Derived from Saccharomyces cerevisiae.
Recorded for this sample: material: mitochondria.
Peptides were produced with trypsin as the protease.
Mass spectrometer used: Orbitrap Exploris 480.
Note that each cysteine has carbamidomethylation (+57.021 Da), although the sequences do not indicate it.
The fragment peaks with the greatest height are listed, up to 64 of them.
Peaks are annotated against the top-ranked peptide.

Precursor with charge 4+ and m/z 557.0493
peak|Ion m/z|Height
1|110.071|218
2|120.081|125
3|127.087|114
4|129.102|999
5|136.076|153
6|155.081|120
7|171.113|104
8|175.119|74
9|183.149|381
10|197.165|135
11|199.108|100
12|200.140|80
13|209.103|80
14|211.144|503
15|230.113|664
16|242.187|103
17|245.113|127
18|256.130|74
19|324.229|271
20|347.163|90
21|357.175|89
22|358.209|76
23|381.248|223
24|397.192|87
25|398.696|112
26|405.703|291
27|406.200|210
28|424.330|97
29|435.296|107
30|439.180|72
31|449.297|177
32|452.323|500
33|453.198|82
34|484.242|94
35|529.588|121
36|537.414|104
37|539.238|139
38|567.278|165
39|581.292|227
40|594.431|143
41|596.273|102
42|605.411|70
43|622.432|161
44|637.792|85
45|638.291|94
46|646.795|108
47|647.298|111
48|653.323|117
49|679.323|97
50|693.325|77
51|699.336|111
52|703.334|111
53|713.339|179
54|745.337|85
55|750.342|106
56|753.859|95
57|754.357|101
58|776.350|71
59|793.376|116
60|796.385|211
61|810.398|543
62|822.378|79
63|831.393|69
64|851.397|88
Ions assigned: -
Peptide candidates: not identified